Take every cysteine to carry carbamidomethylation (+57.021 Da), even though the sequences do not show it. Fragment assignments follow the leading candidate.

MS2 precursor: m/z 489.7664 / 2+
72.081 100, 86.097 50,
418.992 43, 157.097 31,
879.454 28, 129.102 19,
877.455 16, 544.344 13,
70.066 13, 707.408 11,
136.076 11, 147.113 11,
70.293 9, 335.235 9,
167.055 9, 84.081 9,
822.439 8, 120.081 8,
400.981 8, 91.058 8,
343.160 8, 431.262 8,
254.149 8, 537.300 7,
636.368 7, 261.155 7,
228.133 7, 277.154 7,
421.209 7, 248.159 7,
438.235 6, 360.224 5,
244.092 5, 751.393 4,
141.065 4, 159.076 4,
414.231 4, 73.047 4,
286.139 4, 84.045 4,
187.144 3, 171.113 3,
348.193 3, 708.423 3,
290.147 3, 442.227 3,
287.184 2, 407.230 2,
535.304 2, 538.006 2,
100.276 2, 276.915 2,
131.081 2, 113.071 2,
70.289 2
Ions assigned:
| m/z | ion |
|---|---|
| 147.113 | y1 |
| 248.159 | y2 |
| 751.393 | y6 |
| 879.454 | y8 |
| 171.113 | b2 |
| 228.133 | b3 |
| 129.102 | y1-H2O |
| 72.081 | immonium V |
| 84.045 | immonium E-H2O |
| 84.081 | immonium K-NH3 |
| 86.097 | immonium L/I |
| 120.081 | immonium F |
Sequence: VAGFLENTK
Reliability: 0.95
Mods: none
Error: +0.1 ppm
Cleavages seen: 5 of 8
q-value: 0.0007
Residues whose order the peaks leave open: F4-N7

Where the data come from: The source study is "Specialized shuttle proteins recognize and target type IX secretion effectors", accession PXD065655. Sample origin: Flavobacterium johnsoniae. Experimental condition: strain: CJ1827 (streptomycin-resistant derivative of ATCC 17061); material: cell lysate; medium: Casitone Yeast Extract (CYE); extract: anti-GFP co-immunoprecipitation after DSSO cross-linking. The proteins underwent trypsin digestion. These spectra were measured on Q Exactive Plus. The software merged each recognised isotope cluster into one peak at charge 1.